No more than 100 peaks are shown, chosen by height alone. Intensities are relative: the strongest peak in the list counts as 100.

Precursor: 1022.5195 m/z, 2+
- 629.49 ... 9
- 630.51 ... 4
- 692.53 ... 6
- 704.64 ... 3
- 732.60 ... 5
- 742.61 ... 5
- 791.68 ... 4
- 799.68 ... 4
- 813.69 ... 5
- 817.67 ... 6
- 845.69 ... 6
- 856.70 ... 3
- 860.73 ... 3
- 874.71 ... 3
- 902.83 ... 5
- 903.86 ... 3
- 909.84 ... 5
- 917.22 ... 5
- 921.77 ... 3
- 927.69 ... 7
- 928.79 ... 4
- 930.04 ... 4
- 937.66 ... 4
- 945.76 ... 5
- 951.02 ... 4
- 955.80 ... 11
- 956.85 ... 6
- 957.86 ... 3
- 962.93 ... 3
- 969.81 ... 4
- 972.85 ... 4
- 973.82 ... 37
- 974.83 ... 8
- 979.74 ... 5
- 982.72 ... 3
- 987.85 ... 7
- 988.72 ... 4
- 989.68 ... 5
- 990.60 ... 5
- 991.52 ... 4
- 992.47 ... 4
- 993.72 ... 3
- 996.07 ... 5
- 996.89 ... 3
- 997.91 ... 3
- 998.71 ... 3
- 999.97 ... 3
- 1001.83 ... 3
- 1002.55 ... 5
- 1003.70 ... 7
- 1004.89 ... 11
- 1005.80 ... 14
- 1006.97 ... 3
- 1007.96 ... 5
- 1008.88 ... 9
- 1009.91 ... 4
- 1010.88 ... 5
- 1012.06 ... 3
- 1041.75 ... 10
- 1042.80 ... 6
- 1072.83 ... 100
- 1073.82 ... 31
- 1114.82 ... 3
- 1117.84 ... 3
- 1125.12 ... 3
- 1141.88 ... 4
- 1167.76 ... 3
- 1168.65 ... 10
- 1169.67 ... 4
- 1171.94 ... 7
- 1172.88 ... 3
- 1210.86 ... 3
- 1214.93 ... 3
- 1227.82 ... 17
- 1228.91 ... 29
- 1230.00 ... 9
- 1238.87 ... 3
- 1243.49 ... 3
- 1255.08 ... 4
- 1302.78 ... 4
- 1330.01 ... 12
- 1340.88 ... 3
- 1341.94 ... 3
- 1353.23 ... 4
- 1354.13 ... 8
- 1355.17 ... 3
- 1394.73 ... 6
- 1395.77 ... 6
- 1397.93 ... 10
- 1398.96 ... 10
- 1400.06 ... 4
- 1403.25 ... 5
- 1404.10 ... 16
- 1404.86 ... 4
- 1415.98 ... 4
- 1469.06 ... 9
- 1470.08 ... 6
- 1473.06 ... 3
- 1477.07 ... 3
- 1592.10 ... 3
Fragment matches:
- 742.61: y_7
- 813.69: y_8 +A
- 927.69: y_9 +N
- 1041.75: y_10 +N
- 1227.82: y_11 +W
- 1340.88: y_12 +L
- 1397.93: y_13 +G
- 1469.06: y_14 +A
- 704.64: b_7
- 817.67: b_8 +L
- 1003.70: b_9 +W
- 1117.84: b_10 +N
- 1302.78: b_12 +NA
- 1415.98: b_13 +L
- 799.68: b_8-H2O
- 629.49: y_6 or b_6-H2O
- 928.79: y_9 isotope
- 1042.80: y_10 isotope
- 1470.08: y_14 isotope
Likeliest peptide: YLDALAGLWNNALGGNEPR [90%]
Mods: none
Monoisotopic mass: 2043.0174 Da
Precursor error: +3.5 ppm
Bond coverage: 9 of 18
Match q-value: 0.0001
Precursor neutral mass: 2043.024 Da
Residues whose order the peaks leave open: Y1-L5, G14-R19

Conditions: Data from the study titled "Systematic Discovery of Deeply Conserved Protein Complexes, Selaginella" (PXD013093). The sample under study is from Selaginella moellendorffii. Recorded for this sample: run type: fraction series; material: green tissue; extract: native protein extract, size exclusion chromatography; fraction: SEC fraction 20. Cleavage enzyme: trypsin. MS/MS acquired on Orbitrap Fusion Lumos. MS2 resolution: low (0.5 m/z tolerance).